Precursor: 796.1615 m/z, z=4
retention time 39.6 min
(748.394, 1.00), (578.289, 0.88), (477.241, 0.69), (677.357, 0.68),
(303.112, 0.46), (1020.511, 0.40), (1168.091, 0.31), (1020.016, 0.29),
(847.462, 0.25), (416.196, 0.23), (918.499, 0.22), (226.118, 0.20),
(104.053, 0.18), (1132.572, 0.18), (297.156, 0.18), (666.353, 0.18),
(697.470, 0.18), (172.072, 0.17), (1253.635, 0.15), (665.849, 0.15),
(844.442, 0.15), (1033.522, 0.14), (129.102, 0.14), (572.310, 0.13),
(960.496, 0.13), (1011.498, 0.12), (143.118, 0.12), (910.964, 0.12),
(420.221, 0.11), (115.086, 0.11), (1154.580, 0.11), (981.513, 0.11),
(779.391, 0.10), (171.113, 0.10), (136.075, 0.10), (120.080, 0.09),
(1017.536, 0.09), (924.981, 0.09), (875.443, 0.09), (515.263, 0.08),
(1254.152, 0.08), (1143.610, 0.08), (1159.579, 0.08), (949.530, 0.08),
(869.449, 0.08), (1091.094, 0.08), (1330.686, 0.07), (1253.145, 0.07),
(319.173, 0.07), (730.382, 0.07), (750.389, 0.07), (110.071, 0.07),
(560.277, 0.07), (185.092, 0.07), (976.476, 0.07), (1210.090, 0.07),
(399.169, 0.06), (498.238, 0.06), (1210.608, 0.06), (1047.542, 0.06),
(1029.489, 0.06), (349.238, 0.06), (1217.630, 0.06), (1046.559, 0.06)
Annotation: 319.17 y3 +GSR | 420.22 y4 +T | 477.24 y5 +G | 578.29 y6 +T | 677.36 y7 +V | 748.39 y8 +A | 847.46 y9 +V | 918.50 y10 +A | 1046.56 y11 +Q | 1143.61 y12 +P | 572.31 y12(2+) | 172.07 b2 +NG | 303.11 b3 +M | 416.20 b4 +L | 515.26 b5 +V | 910.96 b16(2+) | 1020.02 b18(2+) +FA | 1132.57 b20(2+) +PQ | 1168.09 b21(2+) +A | 1217.63 b22(2+) +V | 1253.15 b23(2+) +A | 560.28 y6-H2O | 730.38 y8-H2O | 399.17 b4-NH3 | 498.24 b5-NH3 | 1011.50 b18-NH3(2+) | 1159.58 b21-NH3(2+) | 143.12 int. VA-CO | 171.11 int. VA | 226.12 int. PQ | 297.16 int. APQ | 104.05 M immonium | 120.08 F immonium | 1020.51 b18(2+) iso1
Top hit: NGMLVAQDFFRKNGLEFAPQAVAVTGTGSR
ID confidence: firm
Close rivals: none
Modifications: none; Formula: C140H221N41O42S; Calculated mass: 3180.6139 Da; Intensity explained: 73%; Source protein: Glucose-6-phosphate isomerase (pgi, B2UNS2); Position in protein: 179-208; Neutral mass: 3180.617 Da; Order taken from the database: N1-G2, A6-E16, F17-A18, G28-R30

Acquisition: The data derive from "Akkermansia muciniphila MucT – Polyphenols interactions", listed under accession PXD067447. The sample material stems from Akkermansia muciniphila ATCC BAA-835. The study examines how the gut bacterium Akkermansia muciniphila MucT adapts at the proteome level to dietary proanthocyanidins, with attention to iron acquisition and xenosiderophore uptake. Cultures were grown in basal medium with cranberry PACs, grape skin PACs, urolithin A or a vehicle control, in triplicate, and harvested after 12 and 21 hours. Recorded for this sample: strain: MucT (ATCC BAA-835); material: cells; medium: basal medium; treatment: vehicle control; time: 21 h. The proteins were cleaved with trypsin. The peptide ions were fragmented by HCD; the mass spectrometer was Orbitrap Exploris 480.